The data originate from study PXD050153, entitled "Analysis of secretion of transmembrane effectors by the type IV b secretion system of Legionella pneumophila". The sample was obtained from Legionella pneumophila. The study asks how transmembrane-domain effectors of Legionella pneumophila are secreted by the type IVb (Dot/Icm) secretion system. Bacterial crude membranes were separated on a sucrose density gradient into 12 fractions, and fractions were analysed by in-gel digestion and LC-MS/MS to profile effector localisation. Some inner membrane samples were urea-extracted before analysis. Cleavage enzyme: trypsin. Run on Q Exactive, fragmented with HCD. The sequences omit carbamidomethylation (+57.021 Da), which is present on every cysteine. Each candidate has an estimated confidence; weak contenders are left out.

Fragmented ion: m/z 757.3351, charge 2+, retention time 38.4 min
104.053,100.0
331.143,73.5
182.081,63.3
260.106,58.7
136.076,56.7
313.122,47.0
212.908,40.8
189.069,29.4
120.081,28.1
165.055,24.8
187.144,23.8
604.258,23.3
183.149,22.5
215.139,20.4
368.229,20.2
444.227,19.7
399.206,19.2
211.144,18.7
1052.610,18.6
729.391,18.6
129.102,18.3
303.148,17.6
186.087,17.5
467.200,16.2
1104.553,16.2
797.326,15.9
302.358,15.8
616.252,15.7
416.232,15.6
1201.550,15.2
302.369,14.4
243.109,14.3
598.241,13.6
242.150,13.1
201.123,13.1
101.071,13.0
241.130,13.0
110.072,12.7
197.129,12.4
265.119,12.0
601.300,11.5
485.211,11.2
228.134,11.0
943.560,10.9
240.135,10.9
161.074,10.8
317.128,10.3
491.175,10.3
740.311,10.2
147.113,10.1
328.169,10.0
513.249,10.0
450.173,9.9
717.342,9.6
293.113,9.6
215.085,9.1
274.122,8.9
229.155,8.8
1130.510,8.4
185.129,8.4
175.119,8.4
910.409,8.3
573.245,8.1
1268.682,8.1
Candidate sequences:
1. GMAAICIGGGQGGAMY - 0.99
Modified residues: only the fixed ones | Formula: C62H100N18O20S3 | Calculated mass: 1512.6523 Da | Error: +2.2 ppm | Intensity explained: 53% | Bonds covered: 10 of 15 | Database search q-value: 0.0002 | Residues whose order the peaks leave open: G1-M2, G9-G13
Assignments: 101.071 imm. Q | 104.053 imm. M | 136.076 imm. Y | 161.074 a2 | 182.081 y1 | 185.129 int(AI) | 186.087 int(GQ) | 189.069 b2 | 228.134 int(IGG) | 243.109 int(GGQ) | 260.106 b3 | 274.122 int(IC) | 303.148 a4 | 313.122 y2 | 317.128 int(GGAM) | 331.143 b4 | 416.232 a5 | 444.227 b5 | 604.258 b6 | 717.342 b7 | 740.311 y8 | 797.326 y9 | 910.409 y10 | 1130.510 b13 | 1201.550 b14